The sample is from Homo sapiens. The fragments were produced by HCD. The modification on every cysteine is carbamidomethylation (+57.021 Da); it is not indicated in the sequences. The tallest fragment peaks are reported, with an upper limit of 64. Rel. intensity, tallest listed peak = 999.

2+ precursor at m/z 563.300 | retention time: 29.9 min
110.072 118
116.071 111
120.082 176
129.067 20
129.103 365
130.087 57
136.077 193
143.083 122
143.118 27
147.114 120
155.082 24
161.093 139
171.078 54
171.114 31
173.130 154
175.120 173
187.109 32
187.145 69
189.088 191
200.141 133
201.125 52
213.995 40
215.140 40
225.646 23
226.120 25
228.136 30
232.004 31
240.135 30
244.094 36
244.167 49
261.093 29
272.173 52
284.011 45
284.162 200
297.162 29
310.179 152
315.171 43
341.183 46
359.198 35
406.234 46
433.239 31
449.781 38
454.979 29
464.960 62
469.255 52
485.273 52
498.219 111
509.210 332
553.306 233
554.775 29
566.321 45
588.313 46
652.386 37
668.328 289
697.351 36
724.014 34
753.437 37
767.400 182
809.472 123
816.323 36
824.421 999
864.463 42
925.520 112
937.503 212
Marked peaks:
y1 +K	147.114
y3 +KM	406.234
y4 +F	553.306
y5 +D	668.328
y6 +V	767.400
y7 +G	824.421
y8 +I	937.503
y8(2+)	469.255
b2 +ST	189.088
y1-17	130.087
b2-18	171.078
b3-18	284.162
b4-18	341.183
a2	161.093
parent-17(2+)	554.775
F immonium	120.082
Plausible peptides:
1) STIGVDFKMK [highly likely]
Chemical formula: C50H84N12O15S; Protein match: Ras-related protein Rab-15 (RAB15, P59190); Protein positions: 39-48; Measured neutral mass: 1124.585 Da